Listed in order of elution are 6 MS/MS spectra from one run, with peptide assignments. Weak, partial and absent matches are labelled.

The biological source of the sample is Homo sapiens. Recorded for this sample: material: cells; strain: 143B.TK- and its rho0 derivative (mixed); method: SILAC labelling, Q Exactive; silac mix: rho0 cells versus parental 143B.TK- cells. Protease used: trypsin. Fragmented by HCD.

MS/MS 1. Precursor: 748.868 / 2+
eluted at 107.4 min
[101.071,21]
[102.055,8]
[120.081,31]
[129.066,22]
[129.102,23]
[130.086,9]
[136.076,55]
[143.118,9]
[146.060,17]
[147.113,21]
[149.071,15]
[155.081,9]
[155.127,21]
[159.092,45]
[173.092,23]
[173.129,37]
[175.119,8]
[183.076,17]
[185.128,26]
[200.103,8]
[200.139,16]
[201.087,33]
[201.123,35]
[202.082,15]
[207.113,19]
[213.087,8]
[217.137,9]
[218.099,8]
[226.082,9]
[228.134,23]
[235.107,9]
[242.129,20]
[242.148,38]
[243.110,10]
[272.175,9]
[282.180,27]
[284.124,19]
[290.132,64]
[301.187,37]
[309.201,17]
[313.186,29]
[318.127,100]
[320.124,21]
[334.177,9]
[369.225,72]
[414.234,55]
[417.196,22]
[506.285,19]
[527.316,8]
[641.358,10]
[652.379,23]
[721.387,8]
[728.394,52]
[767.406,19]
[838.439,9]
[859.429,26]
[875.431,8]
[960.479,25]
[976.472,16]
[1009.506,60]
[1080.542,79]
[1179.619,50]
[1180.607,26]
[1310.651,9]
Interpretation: WMVAGNADSPVPPR [almost certain, 99%]
Mods: none; Chemical formula: C66H101N19O19S; Calculated monoisotopic mass: 1495.7242 Da
Peak labels: 175.119: y1 +R, 272.175: y2 +P, 369.225: y3 +P, 652.379: y6 +SPV, 767.406: y7 +D, 838.439: y8 +A, 1009.506: y10 +GN, 1080.542: y11 +A, 1179.619: y12 +V, 1310.651: y13 +M, 318.127: b2 +WM, 417.196: b3 +V, 290.132: a2, 228.134: int VAG, 243.110: int AGN, 159.092: imm(W)

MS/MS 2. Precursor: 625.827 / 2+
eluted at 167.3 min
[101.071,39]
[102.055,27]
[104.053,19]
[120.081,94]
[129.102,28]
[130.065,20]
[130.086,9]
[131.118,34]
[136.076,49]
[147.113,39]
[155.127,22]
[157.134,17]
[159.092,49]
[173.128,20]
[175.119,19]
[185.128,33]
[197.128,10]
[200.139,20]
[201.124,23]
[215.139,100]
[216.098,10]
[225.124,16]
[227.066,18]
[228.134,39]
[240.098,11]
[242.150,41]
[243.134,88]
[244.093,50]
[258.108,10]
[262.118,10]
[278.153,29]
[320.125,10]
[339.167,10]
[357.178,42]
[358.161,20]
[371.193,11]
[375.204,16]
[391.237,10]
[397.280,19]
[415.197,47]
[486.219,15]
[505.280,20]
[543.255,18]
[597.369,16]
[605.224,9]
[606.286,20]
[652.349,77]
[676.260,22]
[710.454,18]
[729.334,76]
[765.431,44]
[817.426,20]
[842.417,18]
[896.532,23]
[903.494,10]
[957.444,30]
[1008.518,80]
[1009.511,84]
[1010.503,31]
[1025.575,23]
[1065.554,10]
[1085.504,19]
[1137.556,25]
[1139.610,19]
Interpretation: LQDQ[Deamidated]IFNLMK [more likely than not, 70%]; LQ[Deamidated]DQIFNLMK [less likely, 30%]
The site of the modification is ambiguous.
Protein match: Regulator of G-protein signaling 10 (RGS10, O43665); Protein's organism: Homo sapiens
Peak labels for the first candidate: 147.113: y1 +K, 278.153: y2 +M, 391.237: y3 +L, 505.280: y4 +N, 652.349: y5 +F, 765.431: y6 +I, 1009.511: y8 +DQ[Deamidated], 1137.556: y9 +Q, 242.150: b2 +LQ, 357.178: b3 +D, 486.219: b4 +Q[Deamidated], 129.102: y1-H2O, 130.086: y1-NH3, 225.124: b2-NH3, 339.167: b3-H2O, 358.161: int DQ[Deamidated]I, 375.204: int IFN, 101.071: imm(Q), 104.053: imm(M), 120.081: imm(F)

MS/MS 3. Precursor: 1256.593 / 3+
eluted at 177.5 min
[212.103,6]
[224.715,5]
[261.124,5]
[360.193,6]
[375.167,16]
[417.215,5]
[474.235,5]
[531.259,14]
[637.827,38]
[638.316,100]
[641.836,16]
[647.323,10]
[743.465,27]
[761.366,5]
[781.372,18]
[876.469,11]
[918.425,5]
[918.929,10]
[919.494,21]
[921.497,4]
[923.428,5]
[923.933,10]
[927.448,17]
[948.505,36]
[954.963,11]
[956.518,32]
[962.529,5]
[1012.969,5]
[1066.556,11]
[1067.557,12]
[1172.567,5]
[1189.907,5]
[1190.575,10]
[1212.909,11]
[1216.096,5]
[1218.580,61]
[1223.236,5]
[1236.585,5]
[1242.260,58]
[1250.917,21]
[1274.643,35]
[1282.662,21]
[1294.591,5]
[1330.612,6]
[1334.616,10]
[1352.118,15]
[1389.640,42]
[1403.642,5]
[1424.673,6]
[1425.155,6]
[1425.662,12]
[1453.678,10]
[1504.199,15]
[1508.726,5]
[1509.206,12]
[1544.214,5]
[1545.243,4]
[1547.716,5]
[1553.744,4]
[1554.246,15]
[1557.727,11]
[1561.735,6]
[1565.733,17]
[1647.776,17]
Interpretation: [Carbamyl]-APYVGMVTKPANEQSQDFSIHNEDFPALPGSSYK [highly likely, 90%]
Mods: carbamylation on the N-terminus; Chemical formula: C167H247N43O55S; Calculated monoisotopic mass: 3766.7573 Da; Protein match: CCR4-NOT transcription complex subunit 2 (CNOT2, Q9NZN8); Protein's organism: Homo sapiens
Peak labels: 638.316: y6, 919.494: y9 +PAL, 1066.556: y10 +F, 1424.673: y13 +NED, 1561.735: y14 +H, 781.372: y14²⁺, 954.963: y17²⁺ +FSI, 1389.640: y25²⁺, 1453.678: y26²⁺ +K, 1504.199: y27²⁺ +T, 1553.744: y28²⁺ +V, 1647.776: y30²⁺ +GM, 1218.580: y33³⁺ +PYV, 212.103: b2 +[Carbamyl]-AP, 375.167: b3 +Y, 474.235: b4 +V, 531.259: b5 +G, 761.366: b7 +MV, 1172.567: b21²⁺, 1425.155: b25²⁺, 1509.206: b27²⁺ +PA, 1565.733: b28²⁺ +L, 1545.243: y28-NH3²⁺, 1250.917: precursor-NH3³⁺, 360.193: int PYV, 417.215: int PYVG, 647.323: int PYVGMV, 1067.557: y10 M+1, 1425.662: b25²⁺ M+1, 1554.246: y28²⁺ M+1

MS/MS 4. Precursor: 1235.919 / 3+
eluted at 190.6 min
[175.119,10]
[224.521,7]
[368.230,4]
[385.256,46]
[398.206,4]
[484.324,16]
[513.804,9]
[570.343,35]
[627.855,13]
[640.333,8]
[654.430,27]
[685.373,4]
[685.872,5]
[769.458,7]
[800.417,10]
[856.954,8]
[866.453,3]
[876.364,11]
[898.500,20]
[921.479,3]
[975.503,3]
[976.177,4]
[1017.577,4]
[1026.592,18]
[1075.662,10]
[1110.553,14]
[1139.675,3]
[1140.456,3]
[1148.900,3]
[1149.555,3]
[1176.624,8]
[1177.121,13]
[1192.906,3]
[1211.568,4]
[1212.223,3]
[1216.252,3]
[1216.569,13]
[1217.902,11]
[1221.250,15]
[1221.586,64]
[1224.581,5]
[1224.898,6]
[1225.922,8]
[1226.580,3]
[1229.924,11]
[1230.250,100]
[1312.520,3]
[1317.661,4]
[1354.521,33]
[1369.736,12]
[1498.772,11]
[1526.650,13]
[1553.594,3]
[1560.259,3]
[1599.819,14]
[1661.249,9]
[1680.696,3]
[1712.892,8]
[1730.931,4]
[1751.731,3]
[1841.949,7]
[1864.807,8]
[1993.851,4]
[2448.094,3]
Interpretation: [Carbamyl]-SMDFEEAERSEPTQALELTEDDIKEDGIVPLR [almost certain, 99%]
Mods: carbamylation on the N-terminus; Chemical formula: C156H249N41O61S; Calculated monoisotopic mass: 3704.7363 Da; Protein match: Thioredoxin-like protein 1 (TXNL1, O43396); Protein's organism: Homo sapiens
Peak labels: 175.119: y1 +R, 385.256: y3 +PL, 484.324: y4 +V, 654.430: y6 +GI, 769.458: y7 +D, 898.500: y8 +E, 1026.592: y9 +K, 513.804: y9²⁺, 1139.675: y10 +I, 570.343: y10²⁺, 627.855: y11²⁺ +D, 1369.736: y12 +D, 685.373: y12²⁺, 1498.772: y13 +E, 1599.819: y14 +T, 800.417: y14²⁺, 1712.892: y15 +L, 856.954: y15²⁺, 1841.949: y16 +E, 921.479: y16²⁺, 1176.624: y21²⁺, 1110.553: y29³⁺, 1148.900: y30³⁺ +D, 1354.521: b11, 1680.696: b14 +PTQ, 1751.731: b15 +A, 876.364: b15²⁺, 1864.807: b16 +L, 1993.851: b17 +E, 1526.650: b26²⁺, 1661.249: b29²⁺ +GIV, 368.230: y3-NH3, 1229.924: precursor-H2O³⁺, 1230.250: precursor-NH3³⁺, 398.206: int PTQA, 640.333: int PTQALE, 685.872: y12²⁺ M+1, 1177.121: y21²⁺ M+1

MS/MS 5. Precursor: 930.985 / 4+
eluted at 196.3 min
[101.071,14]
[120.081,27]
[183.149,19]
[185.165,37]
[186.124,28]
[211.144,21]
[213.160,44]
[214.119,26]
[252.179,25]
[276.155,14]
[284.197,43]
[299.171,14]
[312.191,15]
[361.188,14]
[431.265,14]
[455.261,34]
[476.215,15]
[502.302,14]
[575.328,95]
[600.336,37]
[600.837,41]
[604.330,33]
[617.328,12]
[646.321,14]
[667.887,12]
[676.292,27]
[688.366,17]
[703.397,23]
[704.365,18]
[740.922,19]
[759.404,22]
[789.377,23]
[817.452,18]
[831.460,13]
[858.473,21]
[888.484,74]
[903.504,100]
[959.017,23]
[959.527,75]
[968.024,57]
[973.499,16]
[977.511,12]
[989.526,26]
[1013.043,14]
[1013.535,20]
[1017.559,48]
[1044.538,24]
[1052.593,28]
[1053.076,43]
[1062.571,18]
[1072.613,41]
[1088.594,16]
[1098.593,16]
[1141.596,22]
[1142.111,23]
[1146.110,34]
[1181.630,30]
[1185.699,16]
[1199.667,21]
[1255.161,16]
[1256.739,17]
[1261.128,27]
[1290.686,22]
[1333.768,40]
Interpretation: GLQGVGPGSNDETLLSAVASALHTSSAPITGQVSAAVEK via the M+1 peak [highly likely, 90%]
Mods: none; Chemical formula: C158H263N45O58; Calculated monoisotopic mass: 3718.9014 Da; Protein match: Methyl-CpG-binding domain protein 2 (MBD2, Q9UBB5); Protein's organism: Homo sapiens
Peak labels: 276.155: y2 +EK, 604.330: y6, 703.397: y7 +V, 831.460: y8 +Q, 888.484: y9 +G, 989.526: y10 +T, 1199.667: y12 +PI, 600.336: y12²⁺, 977.511: y20²⁺, 1013.043: y21²⁺ +A, 1062.571: y22²⁺ +V, 1141.596: y24²⁺ +SA, 299.171: b3 +GLQ, 455.261: b5 +GV, 1261.128: b27²⁺, 214.119: int GVG, 312.191: int PIT, 101.071: imm(Q), 600.837: y12²⁺ M+1

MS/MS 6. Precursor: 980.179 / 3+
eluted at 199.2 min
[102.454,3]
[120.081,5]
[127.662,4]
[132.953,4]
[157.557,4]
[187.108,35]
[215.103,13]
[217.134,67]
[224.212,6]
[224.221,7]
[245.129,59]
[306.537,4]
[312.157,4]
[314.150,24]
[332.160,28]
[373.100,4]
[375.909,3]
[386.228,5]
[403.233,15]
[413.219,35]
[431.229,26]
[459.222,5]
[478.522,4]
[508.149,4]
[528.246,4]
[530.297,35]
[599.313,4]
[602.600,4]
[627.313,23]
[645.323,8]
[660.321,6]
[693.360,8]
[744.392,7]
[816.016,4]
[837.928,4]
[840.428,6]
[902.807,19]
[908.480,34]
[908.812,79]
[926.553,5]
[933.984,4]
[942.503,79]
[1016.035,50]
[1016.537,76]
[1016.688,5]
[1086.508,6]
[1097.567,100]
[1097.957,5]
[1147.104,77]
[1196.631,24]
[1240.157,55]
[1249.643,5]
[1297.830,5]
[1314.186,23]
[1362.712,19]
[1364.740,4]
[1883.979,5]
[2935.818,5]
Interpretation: DVPFSVVYFPLFANLNQLGRPASEEK via the M+1 peak [highly likely, 90%]
Mods: none; Chemical formula: C137H205N33O39; Calculated monoisotopic mass: 2936.5072 Da; Protein match: Mitochondrial glutamate carrier 1 (SLC25A22, Q9H936); Protein's organism: Homo sapiens
Peak labels: 660.321: y6, 1883.979: y17, 942.503: y17²⁺, 1016.035: y18²⁺ +F, 1097.567: y19²⁺ +Y, 1147.104: y20²⁺ +V, 1196.631: y21²⁺ +V, 1240.157: y22²⁺ +S, 908.480: y24³⁺ +PF, 215.103: b2 +DV, 312.157: b3 +P, 459.222: b4 +F, 645.323: b6 +SV, 744.392: b7 +V, 933.984: y17-NH3²⁺, 528.246: b5-H2O, 627.313: b6-H2O, 187.108: a2, 431.229: a4, 217.134: int PF-CO, 245.129: int PF, 314.150: int PFS-H2O, 332.160: int PFS, 530.297: int PFSVV, 693.360: int PFSVVY, 120.081: imm(F), 908.812: y24³⁺ M+1, 1016.537: y18²⁺ M+1